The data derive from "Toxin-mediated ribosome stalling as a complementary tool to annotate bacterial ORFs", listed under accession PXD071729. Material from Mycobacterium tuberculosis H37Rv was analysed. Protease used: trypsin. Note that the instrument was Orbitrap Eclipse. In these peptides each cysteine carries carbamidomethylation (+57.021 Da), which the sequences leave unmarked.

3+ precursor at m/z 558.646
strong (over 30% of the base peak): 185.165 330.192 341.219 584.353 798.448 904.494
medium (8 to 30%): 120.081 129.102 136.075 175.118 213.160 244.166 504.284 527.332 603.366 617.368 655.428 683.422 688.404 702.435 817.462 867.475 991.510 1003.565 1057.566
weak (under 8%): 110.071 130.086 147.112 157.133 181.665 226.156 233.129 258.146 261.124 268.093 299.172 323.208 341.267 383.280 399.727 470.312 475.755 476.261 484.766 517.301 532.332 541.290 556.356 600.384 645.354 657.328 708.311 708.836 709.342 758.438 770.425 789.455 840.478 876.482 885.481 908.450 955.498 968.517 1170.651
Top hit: RILSGGVDSTALYPPK, 0.99
Modifications: none
Chemical formula: C75H124N20O23
Share of listed intensity explained: 57%
Bond coverage: 13 of 15
Source protein: Transcription termination factor Rho (rho, P9WHF3)
Location: 458-473
Precursor neutral mass: 1672.916 Da
Termini: one end was not made by the enzyme
Peaks accounted for:
| m/z | ion |
|---|---|
| 129.102 | y(1)-H2O |
| 130.086 | y(1)-NH3 |
| 136.075 | Y immonium |
| 147.112 | y(1) |
| 226.156 | y(2)-H2O |
| 233.129 | internal YP-CO |
| 244.166 | y(2) |
| 258.146 | internal LSG |
| 261.124 | internal YP |
| 323.208 | y(3)-H2O |
| 341.219 | y(3) |
| 383.280 | b(3) |
| 399.727 | b(8)++ |
| 470.312 | b(4) |
| 484.766 | b(10)-H2O++ |
| 504.284 | y(4) |
| 527.332 | b(5) |
| 556.356 | a(6) |
| 584.353 | b(6) |
| 617.368 | y(5) |
| 655.428 | a(7) |
| 683.422 | b(7) |
| 688.404 | y(6) |
| 789.455 | y(7) |
| 798.448 | b(8) |
| 867.475 | b(9)-H2O |
| 876.482 | y(8) |
| 885.481 | b(9) |
| 968.517 | b(10)-H2O |
| 991.510 | y(9) |
| 1057.566 | b(11) |
| 1170.651 | b(12) |